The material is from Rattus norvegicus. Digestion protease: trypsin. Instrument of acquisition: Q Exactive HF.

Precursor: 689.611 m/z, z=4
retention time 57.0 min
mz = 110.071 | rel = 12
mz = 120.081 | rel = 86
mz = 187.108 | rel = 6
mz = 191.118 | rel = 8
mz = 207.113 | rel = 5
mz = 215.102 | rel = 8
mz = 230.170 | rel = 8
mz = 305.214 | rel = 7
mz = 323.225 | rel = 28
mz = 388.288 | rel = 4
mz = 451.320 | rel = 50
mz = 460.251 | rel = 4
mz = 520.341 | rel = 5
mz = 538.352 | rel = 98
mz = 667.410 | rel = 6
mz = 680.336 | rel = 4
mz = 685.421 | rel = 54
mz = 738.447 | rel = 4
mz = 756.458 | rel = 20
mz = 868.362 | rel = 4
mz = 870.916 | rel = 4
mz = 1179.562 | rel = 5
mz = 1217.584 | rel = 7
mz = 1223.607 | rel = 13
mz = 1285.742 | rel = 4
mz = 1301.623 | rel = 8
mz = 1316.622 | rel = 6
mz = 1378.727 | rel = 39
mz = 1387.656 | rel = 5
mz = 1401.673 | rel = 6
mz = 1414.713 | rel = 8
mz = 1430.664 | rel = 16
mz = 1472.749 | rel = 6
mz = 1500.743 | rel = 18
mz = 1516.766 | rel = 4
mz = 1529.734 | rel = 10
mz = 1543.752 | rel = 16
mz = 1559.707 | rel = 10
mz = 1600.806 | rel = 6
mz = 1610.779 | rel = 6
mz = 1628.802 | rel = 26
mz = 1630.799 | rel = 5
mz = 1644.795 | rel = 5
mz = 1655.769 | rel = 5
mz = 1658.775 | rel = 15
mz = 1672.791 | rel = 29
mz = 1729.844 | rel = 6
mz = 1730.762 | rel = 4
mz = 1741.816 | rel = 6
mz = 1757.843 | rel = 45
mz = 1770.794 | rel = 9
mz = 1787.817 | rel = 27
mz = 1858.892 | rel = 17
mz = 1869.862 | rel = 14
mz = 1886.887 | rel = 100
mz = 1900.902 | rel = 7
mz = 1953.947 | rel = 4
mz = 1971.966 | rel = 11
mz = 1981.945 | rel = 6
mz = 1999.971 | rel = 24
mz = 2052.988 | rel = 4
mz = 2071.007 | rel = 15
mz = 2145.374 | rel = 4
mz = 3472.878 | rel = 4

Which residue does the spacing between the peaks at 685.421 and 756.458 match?
Observed difference: 71.037. Matching residue: alanine (A). Residue mass: 71.037.

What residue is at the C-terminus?
K, that is, lysine.

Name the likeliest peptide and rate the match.
[TMTpro]-VDLENHC[Carbamidomethyl]QSLQEELAFSK[TMTpro] (prob. 0.99)

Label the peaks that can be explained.
y1 451.320; y2 538.352; y3 685.421; y4 756.458; b9 1387.656; b10 1500.743; b11 1628.802; b12 1757.843; b13 1886.887; b14 1999.971; b15 2071.007; y2-H2O 520.341; y3-H2O 667.410; y4-H2O 738.447; b11-H2O 1610.779; b12-NH3++ 870.916; b13-NH3 1869.862; b14-H2O 1981.945; b15-H2O 2052.988; a10 1472.749; a11 1600.806; a12 1729.844; a13 1858.892; a14 1971.966; immonium H 110.071; immonium F 120.081; intact tag 305.214

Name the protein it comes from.
Lamin B2 (Lmnb2, D3ZLC1), residues 202 to 219.